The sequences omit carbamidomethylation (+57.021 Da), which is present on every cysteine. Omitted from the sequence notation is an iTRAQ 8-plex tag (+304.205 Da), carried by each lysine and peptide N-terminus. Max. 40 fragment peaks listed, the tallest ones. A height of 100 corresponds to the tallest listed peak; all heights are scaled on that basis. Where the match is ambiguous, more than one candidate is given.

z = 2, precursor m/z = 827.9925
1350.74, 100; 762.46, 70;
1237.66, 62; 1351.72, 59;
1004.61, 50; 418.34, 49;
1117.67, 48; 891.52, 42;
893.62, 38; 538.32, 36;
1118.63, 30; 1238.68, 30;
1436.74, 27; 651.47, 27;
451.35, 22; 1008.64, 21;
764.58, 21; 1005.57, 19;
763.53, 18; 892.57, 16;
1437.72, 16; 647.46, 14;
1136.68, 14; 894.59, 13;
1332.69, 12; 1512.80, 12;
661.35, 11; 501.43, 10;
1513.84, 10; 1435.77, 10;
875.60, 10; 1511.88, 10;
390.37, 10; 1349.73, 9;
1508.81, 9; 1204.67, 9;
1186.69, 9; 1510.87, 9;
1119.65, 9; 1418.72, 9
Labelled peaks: y1 +K = 451.35 | y2 +S = 538.32 | y3 +I = 651.47 | y4 +I = 764.58 | y5 +E = 893.62 | y6 +D = 1008.64 | y7 +Q = 1136.68 | y8 +T = 1237.66 | b1 +L = 418.34 | b3 +TQ = 647.46 | b4 +D = 762.46 | b5 +E = 891.52 | b6 +I = 1004.61 | b7 +I = 1117.67 | b8 +S = 1204.67 | y5-H2O = 875.60 | b2-H2O = 501.43 | b8-H2O = 1186.69 | a1 = 390.37 | b4 isotope = 763.53 | b5 isotope = 892.57 | y5 isotope = 894.59 | b6 isotope = 1005.57 | y8 isotope = 1238.68
Best hit: LTQDEIISK
Confidence in the match: very strong
PTMs: only the fixed ones
Theoretical neutral mass: 1653.9763 Da
Error: -3.5 ppm
Explained intensity: 66%
Bonds covered: 8 of 8
Protein: Kinesin light chain 1 (Klc1, P37285)
Stretches of unproven order: none

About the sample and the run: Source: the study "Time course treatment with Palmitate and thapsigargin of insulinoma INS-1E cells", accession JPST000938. Species: Rattus rattus. Conditions of this sample: material: INS-1E insulinoma cells; strain: INS-1E. Proteins were subjected to digestion with trypsin. Acquisition: CID on LTQ Orbitrap Velos. The fragment scans are low resolution (about ±0.5 m/z).